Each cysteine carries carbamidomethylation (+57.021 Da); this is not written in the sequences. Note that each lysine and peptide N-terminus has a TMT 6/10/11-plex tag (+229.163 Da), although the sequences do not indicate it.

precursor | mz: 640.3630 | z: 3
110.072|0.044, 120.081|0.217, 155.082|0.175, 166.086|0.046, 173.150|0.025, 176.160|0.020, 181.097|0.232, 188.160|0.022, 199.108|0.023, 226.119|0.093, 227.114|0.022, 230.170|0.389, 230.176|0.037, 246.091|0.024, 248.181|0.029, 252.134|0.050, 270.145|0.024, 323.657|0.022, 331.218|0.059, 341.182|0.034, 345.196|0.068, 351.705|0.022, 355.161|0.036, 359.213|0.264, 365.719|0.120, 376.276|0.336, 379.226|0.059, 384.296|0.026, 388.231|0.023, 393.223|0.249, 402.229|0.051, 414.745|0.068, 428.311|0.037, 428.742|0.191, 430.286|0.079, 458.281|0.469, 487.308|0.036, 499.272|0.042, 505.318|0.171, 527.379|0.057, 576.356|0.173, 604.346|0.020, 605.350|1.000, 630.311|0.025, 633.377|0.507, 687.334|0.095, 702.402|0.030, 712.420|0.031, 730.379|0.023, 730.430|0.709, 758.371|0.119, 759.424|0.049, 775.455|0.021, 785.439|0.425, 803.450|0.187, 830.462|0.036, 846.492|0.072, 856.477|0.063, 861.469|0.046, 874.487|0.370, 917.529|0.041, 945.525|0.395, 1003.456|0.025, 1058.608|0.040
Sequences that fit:
1. EVFPTAALMPGAEK (99%)
Mods: only the fixed ones
Chemical formula: C82[13C]8H145N17[15N]2O24S
Monoisotopic mass: 1918.0640 Da
Precursor error: +1.7 ppm
Share of listed intensity explained: 81%
Stretches of unproven order: none
Peak annotations: y_1 at 376.276; y_2 at 505.318; y_3 at 576.356; y_4 at 633.377; y_5 at 730.430; y_5^2 at 365.719; y_6 at 861.469; b_1 at 359.213; b_2 at 458.281; b_3 at 605.350; b_4 at 702.402; b_5 at 803.450; b_6 at 874.487; b_7 at 945.525; b_8 at 1058.608; y_2-H2O at 487.308; y_5-H2O at 712.420; b_5-H2O at 785.439; b_6-H2O at 856.477; a_1 at 331.218; a_2 at 430.286; a_5 at 775.455; a_6 at 846.492; a_7 at 917.529; internal PG at 155.082; internal PT-H2O at 181.097; internal PT at 199.108; internal PGA at 226.119; internal PTA-H2O at 252.134; internal PTA at 270.145; internal PTAA at 341.182; internal PGAE at 355.161; Imm-F at 120.081; whole tag at 230.170
Apparently also in the isolation window: DPGMGAMGGM(+15.99)GGGMGGGMF [z=3] - y_1 at 166.086; b_3 at 499.272; b_4 at 630.311; b_5 at 687.334; b_6 at 758.371; b_9 at 1003.456

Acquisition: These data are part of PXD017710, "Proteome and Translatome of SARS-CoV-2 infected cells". The sample originates from Homo sapiens. Sample details: run type: fraction series; material: cells; fraction: 5. Proteins were subjected to digestion with trypsin. Instrument: Q Exactive HF (fragmentation by HCD).